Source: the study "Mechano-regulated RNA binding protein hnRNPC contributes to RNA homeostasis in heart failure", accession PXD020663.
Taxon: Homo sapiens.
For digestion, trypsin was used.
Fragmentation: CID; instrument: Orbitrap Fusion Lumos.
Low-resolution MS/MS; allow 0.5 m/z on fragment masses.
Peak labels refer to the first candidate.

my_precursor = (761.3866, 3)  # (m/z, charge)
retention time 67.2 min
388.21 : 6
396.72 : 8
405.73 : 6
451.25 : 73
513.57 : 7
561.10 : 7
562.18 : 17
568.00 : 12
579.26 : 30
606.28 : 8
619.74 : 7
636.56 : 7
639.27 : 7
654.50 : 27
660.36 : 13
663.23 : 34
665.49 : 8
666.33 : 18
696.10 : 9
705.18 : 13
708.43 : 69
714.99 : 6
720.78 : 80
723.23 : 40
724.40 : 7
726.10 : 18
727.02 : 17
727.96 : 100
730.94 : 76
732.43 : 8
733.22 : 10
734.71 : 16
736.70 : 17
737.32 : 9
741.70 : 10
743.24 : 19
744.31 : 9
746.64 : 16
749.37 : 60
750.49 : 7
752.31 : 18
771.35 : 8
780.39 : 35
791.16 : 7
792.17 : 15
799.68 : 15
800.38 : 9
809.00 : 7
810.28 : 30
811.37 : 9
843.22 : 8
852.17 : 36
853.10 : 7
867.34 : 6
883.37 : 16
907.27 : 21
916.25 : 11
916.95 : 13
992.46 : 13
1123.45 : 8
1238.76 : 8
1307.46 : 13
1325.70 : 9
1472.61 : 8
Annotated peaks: y(1) +K(tmtpro) = 451.25, y(2) +Q = 579.26, y(3) +S = 666.33, y(4) +G = 723.23, y(5) +S = 810.28, y(5) 2+ = 405.73, b(3) +(tmtpro)-TSL = 606.28, b(6) +QEE = 992.46, b(7) +M = 1123.45, b(8) 2+ +D = 619.74, b(9) +S = 1325.70, b(9) 2+ = 663.23, b(10) +F = 1472.61, b(10) 2+ = 736.70, b(11) 2+ +S = 780.39, b(12) 2+ +G = 809.00, b(13) 2+ +S = 852.17, b(14) 2+ +Q = 916.25, b(9)-H2O = 1307.46, b(9)-H2O 2+ = 654.50, b(10)-H2O 2+ = 727.96, b(11)-H2O 2+ = 771.35, b(12)-H2O 2+ = 799.68, b(13)-H2O 2+ = 843.22, b(14)-H2O 2+ = 907.27, b(7) 2+ or y(2)-NH3 = 562.18, y(4) isotope = 724.40, y(5) isotope = 811.37
Call: (tmtpro)-TSLQEEMDSFSGSQK(tmtpro)
Estimated probability: 99%
Modifications: a TMTpro tag on the N-terminus and a TMTpro tag on K15 | Chemical formula: C84[13C]14H158N20[15N]4O35S | Mass error: -0.6 ppm | Intensity explained: 50% | Cleavages seen: 10 of 14 | From protein: Titin (TTN, Q8WZ42) | Residues: 4184-4198 | Species: Homo sapiens | Measured neutral mass: 2281.138 Da | Order not shown by the fragments: T1-L3, Q4-E6